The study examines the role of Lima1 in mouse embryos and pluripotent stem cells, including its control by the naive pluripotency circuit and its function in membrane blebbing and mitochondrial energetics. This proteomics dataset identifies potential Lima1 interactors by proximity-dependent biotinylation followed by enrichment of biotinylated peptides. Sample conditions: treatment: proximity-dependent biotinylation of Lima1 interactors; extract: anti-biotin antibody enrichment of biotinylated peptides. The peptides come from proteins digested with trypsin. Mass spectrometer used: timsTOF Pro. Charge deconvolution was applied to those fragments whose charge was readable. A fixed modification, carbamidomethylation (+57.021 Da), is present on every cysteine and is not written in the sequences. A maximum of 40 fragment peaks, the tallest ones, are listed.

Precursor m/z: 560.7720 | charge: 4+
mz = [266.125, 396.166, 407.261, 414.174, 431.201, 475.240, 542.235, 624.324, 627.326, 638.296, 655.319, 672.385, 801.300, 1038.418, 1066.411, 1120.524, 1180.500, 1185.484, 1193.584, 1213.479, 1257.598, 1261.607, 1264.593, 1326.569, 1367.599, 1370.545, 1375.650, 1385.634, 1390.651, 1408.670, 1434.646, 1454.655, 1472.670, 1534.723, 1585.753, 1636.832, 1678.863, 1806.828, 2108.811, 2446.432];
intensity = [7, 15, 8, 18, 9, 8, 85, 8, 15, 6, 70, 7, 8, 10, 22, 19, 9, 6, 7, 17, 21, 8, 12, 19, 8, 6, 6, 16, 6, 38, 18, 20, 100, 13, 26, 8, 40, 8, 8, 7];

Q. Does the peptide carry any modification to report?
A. Modified: yes (oxidation on M12).

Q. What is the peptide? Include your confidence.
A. HFEQLLSGAHWM[Oxidation]DQHFLK, 95%

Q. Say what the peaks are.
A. 266.125 (int. QH), 396.166 (b3-H2O), 407.261 (y3), 414.174 (b3), 542.235 (b4), 627.326 (a5), 638.296 (b5-NH3), 655.319 (b5), 672.385 (y5), 1120.524 (y8), 1193.584 (y9-CH4SO), 1257.598 (y9), 1385.634 (y11), 1408.670 (y12-CH4SO), 1454.655 (y12-H2O), 1472.670 (y12), 1585.753 (y13)

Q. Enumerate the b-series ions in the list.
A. b3, b4 and b5.

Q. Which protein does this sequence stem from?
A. Glucose-6-phosphate isomerase (Gpi, P06745), residues 292 to 309; the same sequence is also encoded elsewhere (other genes: 1).

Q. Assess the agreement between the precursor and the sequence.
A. Using the theoretical m/z of 560.7731, one obtains an error of -2.0 ppm.